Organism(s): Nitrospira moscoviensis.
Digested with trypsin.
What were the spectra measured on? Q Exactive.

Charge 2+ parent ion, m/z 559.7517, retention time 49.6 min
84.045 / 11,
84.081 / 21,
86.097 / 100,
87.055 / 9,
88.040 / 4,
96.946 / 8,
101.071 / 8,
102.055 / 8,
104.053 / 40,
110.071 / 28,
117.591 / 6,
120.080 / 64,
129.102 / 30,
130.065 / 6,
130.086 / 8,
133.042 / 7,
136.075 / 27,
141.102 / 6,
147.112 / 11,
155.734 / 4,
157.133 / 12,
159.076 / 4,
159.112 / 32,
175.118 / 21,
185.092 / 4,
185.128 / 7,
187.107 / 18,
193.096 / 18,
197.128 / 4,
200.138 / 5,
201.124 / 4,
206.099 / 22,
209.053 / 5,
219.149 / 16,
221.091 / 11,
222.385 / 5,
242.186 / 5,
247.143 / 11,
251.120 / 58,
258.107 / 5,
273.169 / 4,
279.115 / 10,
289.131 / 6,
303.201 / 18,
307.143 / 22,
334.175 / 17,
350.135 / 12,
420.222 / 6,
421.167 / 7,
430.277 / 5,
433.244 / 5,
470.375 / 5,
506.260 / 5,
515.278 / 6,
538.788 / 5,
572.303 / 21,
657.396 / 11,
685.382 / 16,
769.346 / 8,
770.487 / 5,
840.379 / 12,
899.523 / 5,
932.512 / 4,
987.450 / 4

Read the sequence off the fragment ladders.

Since the precursor at m/z 559.7517 has charge 2+, its neutral mass is 1117.489 Da.

With water plus a proton (19.018) as the starting point, the y ladder from the C-terminus reads:
y1 147.112: +128.094 = K
y2 307.143: +160.031 = C(+57.02)
y3 420.222: +113.079 = L/I
y(n) 769.346: +349.124 = tentatively W + Y, order unknown
y(n) 840.379: +71.033 = A
y(n) 987.450: +147.071 = F
Gap between the last y ion and the whole peptide (MH+): 131.05 = M

These steps get as far as MFA[349.124 Da]LC[Carbamidomethyl]K, leaving the gaps open. L is written for L/I.

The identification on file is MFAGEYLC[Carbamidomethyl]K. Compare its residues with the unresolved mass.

- GEY: calculated 349.127, observed 349.124
Calculated mass 1117.494 Da; observed 1117.489 Da.

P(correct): 99%
Marked peaks: 84.045 = imm E-H2O, 84.081 = imm K-NH3, 86.097 = imm L/I, 102.055 = imm E, 104.053 = imm M, 120.080 = imm F, 129.102 = y1-H2O, 130.086 = y1-NH3, 133.042 = imm C(cam), 136.075 = imm Y, 147.112 = y1, 251.120 = a2, 258.107 = AGE internal, 279.115 = b2, 289.131 = y2-H2O, 307.143 = y2, 420.222 = y3, 421.167 = AGEY internal, 769.346 = y6, 840.379 = y7, 987.450 = y8